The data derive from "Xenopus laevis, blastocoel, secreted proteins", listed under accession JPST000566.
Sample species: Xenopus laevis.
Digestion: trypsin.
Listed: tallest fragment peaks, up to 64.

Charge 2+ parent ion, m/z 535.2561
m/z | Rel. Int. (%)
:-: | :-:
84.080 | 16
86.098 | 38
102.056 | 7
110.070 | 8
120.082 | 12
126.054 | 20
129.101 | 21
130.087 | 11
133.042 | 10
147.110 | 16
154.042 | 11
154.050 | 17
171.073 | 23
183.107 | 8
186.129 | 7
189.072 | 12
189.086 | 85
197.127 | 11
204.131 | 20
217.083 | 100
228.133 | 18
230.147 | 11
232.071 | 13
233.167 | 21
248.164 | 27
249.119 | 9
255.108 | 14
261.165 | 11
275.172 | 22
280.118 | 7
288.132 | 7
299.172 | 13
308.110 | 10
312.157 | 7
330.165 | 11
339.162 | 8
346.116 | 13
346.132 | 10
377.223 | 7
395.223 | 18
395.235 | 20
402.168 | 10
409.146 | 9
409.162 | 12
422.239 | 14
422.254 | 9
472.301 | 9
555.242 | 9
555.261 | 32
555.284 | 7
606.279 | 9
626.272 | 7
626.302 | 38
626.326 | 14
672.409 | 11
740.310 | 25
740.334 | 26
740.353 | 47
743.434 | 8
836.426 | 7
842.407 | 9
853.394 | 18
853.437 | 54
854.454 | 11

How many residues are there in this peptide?
Peptide length = 9 residues.

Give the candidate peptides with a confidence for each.
SELNAC(+57.02)FTK - 99%

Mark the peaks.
{"b2": 217.083, "a2": 189.086, "y7": 853.437, "immonium L/I": 86.098, "y5": 626.302, "y4": 555.261, "y2": 248.164, "y6": 740.334, "y1-18": 129.101, "LN internal": 228.133, "y3": 395.223, "y1": 147.110, "immonium K-17": 84.080, "NAC(+57.02) internal": 346.116, "LNA internal": 299.172, "C(+57.02)FT internal": 409.162, "immonium F": 120.082, "b3": 330.165, "y2-18": 230.147, "y1-17": 130.087, "y7+i": 854.454, "immonium C(cam)": 133.042, "C(+57.02)F internal": 308.110, "FT internal": 249.119, "immonium E": 102.056, "y7-17": 836.426, "y3-18": 377.223, "b3-18": 312.157}

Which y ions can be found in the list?
y1, y2, y3, y4, y5, y6 and y7.

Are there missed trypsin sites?
None present.